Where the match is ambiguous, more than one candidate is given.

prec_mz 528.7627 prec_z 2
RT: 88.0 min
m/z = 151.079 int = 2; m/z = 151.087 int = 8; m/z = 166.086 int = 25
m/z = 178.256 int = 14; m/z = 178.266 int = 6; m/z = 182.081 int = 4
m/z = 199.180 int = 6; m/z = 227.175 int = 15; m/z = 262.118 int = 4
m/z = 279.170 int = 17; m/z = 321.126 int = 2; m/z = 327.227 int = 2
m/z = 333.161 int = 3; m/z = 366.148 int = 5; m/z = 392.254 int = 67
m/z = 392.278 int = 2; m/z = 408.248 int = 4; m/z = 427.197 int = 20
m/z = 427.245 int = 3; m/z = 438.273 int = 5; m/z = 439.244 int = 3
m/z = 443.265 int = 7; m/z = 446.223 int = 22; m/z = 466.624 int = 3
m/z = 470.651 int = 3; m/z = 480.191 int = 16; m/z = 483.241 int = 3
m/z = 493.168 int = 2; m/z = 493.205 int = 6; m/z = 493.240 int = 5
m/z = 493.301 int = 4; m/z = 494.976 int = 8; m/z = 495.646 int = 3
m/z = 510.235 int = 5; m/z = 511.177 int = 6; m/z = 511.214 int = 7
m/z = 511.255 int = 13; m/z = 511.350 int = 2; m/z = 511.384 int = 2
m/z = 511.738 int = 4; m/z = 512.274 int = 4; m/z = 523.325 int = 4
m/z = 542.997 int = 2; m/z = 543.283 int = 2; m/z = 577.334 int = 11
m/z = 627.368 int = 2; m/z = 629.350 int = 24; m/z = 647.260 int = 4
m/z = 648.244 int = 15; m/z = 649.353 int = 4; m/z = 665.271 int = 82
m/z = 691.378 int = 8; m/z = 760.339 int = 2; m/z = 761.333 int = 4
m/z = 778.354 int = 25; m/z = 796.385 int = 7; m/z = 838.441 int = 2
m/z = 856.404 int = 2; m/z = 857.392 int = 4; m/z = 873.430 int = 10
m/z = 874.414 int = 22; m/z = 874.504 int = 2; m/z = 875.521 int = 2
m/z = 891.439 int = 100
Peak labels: 166.086 [y1]; 199.180 [int LL-CO]; 227.175 [int LL]; 262.118 [int FN]; 279.170 [y2]; 366.148 [b3]; 392.254 [y3]; 480.191 [b4]; 577.334 [y5]; 647.260 [b6-H2O]; 648.244 [b6-NH3]; 665.271 [b6]; 691.378 [y6]; 760.339 [b7-H2O]; 761.333 [b7-NH3]; 778.354 [b7]; 838.441 [y7]; 873.430 [b8-H2O]; 874.414 [b8-NH3]; 891.439 [b8]
Rank 1: SMFNGQLLF (0.99)
Mods: none; Chemical formula: C49H73N11O13S; Calculated mass: 1055.5110 Da; Error: -0.1 ppm; Bonds covered: 6 of 8; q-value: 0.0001; Protein match: Heterogeneous nuclear ribonucleoprotein M (HNRNPM, P52272); Residues: 262-270; Order taken from the database: S1-M2, G5-Q6

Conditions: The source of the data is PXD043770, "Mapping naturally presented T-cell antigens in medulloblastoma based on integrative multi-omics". Sample species: Homo sapiens. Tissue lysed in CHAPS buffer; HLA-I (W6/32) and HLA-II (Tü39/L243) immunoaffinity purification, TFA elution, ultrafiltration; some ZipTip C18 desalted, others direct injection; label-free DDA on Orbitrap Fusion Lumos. Conditions of this sample: material: brain tumor tissue; clinical group: medulloblastoma; extract: HLA class I immunoprecipitation (W6/32). Enzyme: none (no digestion step). Peptides were fragmented with CID and the spectra were recorded on Orbitrap Fusion Lumos.